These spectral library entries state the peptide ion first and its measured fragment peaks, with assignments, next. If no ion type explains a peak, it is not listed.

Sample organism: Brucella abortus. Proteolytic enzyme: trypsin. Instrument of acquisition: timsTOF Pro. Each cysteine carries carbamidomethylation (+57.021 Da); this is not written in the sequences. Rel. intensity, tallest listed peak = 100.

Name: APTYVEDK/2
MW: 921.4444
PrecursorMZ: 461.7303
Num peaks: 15
244.128 3 y2-H2O
262.139 28 y2
373.172 33 y3-H2O
391.183 24 y3
426.211 39 y7++
490.251 45 y4
493.227 4 internal TYVE
590.278 6 internal PTYVE
635.297 7 y5-H2O
653.315 85 y5
705.310 11 internal PTYVED
736.353 10 y6-H2O
754.362 100 y6
758.331 3 b7-H2O
851.409 17 y7
Match confidence: secure, 99%

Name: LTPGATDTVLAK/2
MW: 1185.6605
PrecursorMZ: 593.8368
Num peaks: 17
226.121 1 internal PGA
327.169 4 internal TPGA
409.737 2 y8++
430.306 2 y4
442.194 2 internal PGATD
477.767 2 y10-H2O++
528.287 2 y11-H2O++
528.782 2 y11-NH3++
531.352 2 y5
537.291 2 y11++
543.241 1 internal PGATDT
629.348 2 y6-NH3
646.376 3 y6
747.426 3 y7
818.460 6 y8
875.478 12 y9
972.537 100 y10
Match confidence: secure, 99%